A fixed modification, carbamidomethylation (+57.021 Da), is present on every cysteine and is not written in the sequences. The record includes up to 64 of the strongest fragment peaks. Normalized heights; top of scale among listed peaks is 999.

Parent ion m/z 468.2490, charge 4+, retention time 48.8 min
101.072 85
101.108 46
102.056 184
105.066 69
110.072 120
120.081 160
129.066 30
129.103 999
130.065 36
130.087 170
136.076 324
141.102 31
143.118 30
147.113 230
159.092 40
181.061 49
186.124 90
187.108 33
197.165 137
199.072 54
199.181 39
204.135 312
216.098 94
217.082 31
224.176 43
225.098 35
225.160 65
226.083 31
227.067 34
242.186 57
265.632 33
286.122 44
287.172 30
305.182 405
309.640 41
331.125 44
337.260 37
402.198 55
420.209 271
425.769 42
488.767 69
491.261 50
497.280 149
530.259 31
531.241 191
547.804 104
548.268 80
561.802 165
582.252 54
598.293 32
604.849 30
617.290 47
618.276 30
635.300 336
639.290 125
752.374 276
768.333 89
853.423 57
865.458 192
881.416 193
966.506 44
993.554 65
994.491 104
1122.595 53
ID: KLIGRYFDEISQDTGK (very high, 99%)
Modifications: none | Molecular formula: C83H132N22O27 | Calculated monoisotopic mass: 1868.9632 Da | Precursor error: +2.0 ppm | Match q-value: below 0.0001
Peak identities: 129.103 is y1-H2O, 305.182 is y3, 635.300 is y6, 136.076 is Imm-Y, 204.135 is y2, 420.209 is y4, 147.113 is y1, 531.241 is y5-NH3, 102.056 is Imm-E, 130.087 is y1-NH3, 561.802 is b9^2, 120.081 is Imm-F, 497.280 is b8^2, 216.098 is internal SQ, 186.124 is y2-H2O, 101.072 is Imm-Q, 548.268 is y5, 488.767 is b8-NH3^2, 225.160 is b2-NH3, 993.554 is b8, 242.186 is b2, 402.198 is y4-H2O, 199.072 is internal DT-H2O, 1122.595 is b9, 617.290 is y6-H2O, 101.108 is a1, 331.125 is internal SQD, 224.176 is b2-H2O, 309.640 is y6-NH3^2, 337.260 is b3-H2O, 187.108 is y2-NH3, 265.632 is y5-H2O^2, 217.082 is internal DT, 530.259 is y5-H2O, 287.172 is y3-H2O, 618.276 is y6-NH3

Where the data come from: Taxon: Mus musculus. Recorded for this sample: fraction: SAX fraction pH 3. Protein cleavage by trypsin. Tandem mass spectra were obtained by HCD.